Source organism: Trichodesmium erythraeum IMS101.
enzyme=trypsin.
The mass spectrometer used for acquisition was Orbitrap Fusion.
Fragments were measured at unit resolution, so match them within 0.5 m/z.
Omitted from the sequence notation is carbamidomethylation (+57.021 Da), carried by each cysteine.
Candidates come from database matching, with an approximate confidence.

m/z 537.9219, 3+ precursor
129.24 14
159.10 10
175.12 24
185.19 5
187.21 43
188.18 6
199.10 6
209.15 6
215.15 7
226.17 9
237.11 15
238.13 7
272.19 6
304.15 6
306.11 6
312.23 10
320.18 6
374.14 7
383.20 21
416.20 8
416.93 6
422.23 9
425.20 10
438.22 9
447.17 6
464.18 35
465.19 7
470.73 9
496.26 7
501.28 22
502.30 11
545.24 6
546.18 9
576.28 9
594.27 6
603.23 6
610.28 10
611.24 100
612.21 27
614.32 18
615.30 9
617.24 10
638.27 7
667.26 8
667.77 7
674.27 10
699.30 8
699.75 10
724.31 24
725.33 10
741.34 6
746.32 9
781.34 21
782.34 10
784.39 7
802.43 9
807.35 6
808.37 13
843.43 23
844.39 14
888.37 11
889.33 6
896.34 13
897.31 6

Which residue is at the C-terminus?
The residue is arginine (R).

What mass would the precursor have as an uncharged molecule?
1610.744 Da, obtained as 3 × (m/z − 1.00728).

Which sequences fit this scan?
{"TLKPEM[Oxidation]DGLFCER": 0.99}

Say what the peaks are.
175.12 = y1, 304.15 = y2, 464.18 = y3, 611.24 = y4, 306.11 = y4 2+, 724.31 = y5, 781.34 = y6, 896.34 = y7, 699.75 = y11 2+, 215.15 = b2, 416.20 = b7 2+, 888.37 = b8, 501.28 = b9 2+, 447.17 = y3-NH3, 594.27 = y4-NH3, 422.23 = b4-H2O, 187.21 = a2, 465.19 = y3 M+1, 612.21 = y4 M+1, 725.33 = y5 M+1, 782.34 = y6 M+1, 889.33 = b8 M+1, 897.31 = y7 M+1

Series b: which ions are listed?
b2, b7, b8 and b9.